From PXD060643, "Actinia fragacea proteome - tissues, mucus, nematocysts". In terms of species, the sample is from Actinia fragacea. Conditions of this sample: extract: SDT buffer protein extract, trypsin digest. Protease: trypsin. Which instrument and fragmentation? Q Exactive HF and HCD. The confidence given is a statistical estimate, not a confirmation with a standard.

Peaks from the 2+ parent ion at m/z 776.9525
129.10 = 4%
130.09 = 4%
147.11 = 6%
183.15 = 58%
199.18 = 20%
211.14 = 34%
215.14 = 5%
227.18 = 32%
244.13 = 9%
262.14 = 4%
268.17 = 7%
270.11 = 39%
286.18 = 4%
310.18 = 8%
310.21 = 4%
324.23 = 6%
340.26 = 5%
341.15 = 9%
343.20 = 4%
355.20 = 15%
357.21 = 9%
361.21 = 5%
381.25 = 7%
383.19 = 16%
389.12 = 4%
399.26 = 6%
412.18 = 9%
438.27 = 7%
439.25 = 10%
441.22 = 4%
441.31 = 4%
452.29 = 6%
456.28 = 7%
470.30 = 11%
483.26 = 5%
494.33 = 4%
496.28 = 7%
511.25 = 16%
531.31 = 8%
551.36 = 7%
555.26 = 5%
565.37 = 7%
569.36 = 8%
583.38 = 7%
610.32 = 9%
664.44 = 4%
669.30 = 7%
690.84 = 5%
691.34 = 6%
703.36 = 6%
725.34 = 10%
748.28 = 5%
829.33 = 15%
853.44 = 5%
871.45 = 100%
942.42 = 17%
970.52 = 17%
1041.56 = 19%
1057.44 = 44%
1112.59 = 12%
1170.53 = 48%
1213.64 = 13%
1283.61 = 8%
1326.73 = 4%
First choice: LLLTAAVPAGDAVVDK - near certain
Chemical formula: C70H121N17O22 | Share of listed intensity explained: 45% | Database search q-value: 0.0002 | Stretches of unproven order: P8-A9, G10-D11, A12-V13
Fragment ions: 871.45 -> y9 | 227.18 -> b2 | 199.18 -> a2 | 1041.56 -> y11 | 970.52 -> y10 | 511.25 -> int PAGDAV | 1213.64 -> y13 | 1112.59 -> y12 | 357.21 -> int LTAA | 244.13 -> y2-H2O | 341.15 -> int PAGD | 412.18 -> int PAGDA | 531.31 -> y5 | 268.17 -> int AVP | 583.38 -> b6 | 565.37 -> b6-H2O | 399.26 -> int LLTA | 147.11 -> y1 | 703.36 -> y7 | 361.21 -> y3 | 853.44 -> y9-H2O | 340.26 -> b3 | 441.31 -> b4 | 664.44 -> b7-H2O | 494.33 -> b5-H2O | 286.18 -> int LTA | 1326.73 -> y14 | 130.09 -> y1-NH3 | 343.20 -> y3-H2O | 129.10 -> y1-H2O | 262.14 -> y2